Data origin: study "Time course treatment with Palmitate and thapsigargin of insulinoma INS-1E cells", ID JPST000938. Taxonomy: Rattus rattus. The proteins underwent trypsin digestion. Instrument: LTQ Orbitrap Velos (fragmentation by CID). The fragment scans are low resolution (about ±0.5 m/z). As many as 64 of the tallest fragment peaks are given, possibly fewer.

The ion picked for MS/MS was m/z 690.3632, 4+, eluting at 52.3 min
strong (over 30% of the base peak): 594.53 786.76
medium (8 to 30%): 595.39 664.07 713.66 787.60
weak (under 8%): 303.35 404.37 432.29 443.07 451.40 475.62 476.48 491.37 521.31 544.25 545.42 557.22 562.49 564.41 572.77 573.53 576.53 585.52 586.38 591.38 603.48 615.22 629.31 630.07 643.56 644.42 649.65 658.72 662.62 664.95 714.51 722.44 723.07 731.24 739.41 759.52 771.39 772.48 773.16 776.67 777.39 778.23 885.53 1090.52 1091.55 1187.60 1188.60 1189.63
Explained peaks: 545.42: y(4); 1090.52: y(9); 1187.60: y(10) +P; 594.53: y(10)++; 521.31: b(2) +(itraq8)-TD; 771.39: b(4) +LH; 572.77: b(7)++ +PIY; 629.31: b(8)++ +I; 786.76: b(11)++ +SVQ; 664.07: b(9)-H2O++; 713.66: b(10)-H2O++; 1091.55: y(9) 13C; 1188.60: y(10) 13C
First choice: (itraq8)-TDLHPIYISVQPPSM(ox)DVLEQR
Estimated probability: 0.99
Mass error: -2.8 ppm
Matched intensity: 71%
Backbone bonds with an ion: 7 of 20
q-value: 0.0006
Precursor neutral mass: 2757.424 Da
Residues whose order the peaks leave open: T1-D2, L3-H4, P5-Y7, S9-Q11, P13-V17, L18-R21